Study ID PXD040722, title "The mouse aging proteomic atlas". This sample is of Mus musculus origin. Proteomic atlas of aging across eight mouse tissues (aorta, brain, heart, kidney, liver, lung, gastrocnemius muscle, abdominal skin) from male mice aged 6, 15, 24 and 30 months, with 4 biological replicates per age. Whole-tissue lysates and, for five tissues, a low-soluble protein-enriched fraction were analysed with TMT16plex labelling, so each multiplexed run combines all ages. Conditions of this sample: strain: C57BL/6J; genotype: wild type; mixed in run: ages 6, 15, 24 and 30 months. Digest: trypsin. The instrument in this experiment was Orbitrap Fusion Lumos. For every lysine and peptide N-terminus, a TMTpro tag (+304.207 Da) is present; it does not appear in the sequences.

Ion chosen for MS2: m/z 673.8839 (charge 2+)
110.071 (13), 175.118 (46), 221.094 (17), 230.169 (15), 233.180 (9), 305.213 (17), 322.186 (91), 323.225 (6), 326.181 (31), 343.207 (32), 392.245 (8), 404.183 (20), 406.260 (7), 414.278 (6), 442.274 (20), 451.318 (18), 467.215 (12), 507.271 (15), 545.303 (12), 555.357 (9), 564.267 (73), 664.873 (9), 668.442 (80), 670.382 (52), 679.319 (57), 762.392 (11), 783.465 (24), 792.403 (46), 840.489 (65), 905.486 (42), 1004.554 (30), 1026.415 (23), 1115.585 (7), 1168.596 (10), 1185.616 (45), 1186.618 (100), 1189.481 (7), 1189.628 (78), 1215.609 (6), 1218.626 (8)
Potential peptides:
- SDGDLIVPAR	high, 99%
Mods: only the fixed ones
Formula: C52[13C]7H100N14[15N]2O19
Calculated monoisotopic mass: 1345.7526 Da
Intensity explained: 45%
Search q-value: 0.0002
Species: Mus musculus
Residues whose order the peaks leave open: P8-A9
Annotation:
175.118 y1
343.207 y3
442.274 y4
555.357 y5
668.442 y6
783.465 y7
840.489 y8
392.245 b1
507.271 b2
679.319 b4
792.403 b5
905.486 b6
1004.554 b7
326.181 y3-NH3
664.873 prec-H2O(2+)
305.213 whole tag